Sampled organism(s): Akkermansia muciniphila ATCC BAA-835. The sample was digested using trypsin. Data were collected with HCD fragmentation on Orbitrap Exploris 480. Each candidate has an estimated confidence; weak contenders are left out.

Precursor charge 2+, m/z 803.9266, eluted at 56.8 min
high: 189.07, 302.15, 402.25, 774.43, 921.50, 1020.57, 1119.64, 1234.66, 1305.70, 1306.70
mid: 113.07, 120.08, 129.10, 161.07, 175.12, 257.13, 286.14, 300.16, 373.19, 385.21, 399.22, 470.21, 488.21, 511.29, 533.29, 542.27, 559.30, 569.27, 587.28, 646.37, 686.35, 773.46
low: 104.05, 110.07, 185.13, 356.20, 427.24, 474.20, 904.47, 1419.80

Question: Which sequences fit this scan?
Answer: GMLADVVFQLMGGLR, confident

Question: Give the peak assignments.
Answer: imm(M) = 104.05; imm(F) = 120.08; a2 = 161.07; y1 = 175.12; int. LA = 185.13; b2 = 189.07; int. ADV = 286.14; int. LAD = 300.16; b3 = 302.15; b4 = 373.19; int. LADV = 399.22; y4 = 402.25; b5-H2O = 470.21; b5 = 488.21; y5 = 533.29; a6 = 559.30; b6-H2O = 569.27; b6 = 587.28; y6 = 646.37; b7 = 686.35; y7 = 774.43; y8-NH3 = 904.47; y8 = 921.50; y9 = 1020.57; y10 = 1119.64; y11 = 1234.66; y12 = 1305.70; y12 isotope = 1306.70

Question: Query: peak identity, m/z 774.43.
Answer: The signal at m/z 774.43 is annotated y7: the last 7 residues (QLMGGLR), charge 1+.

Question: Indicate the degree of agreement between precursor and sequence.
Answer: We calculate m/z 803.9258, so the error is +1.0 ppm.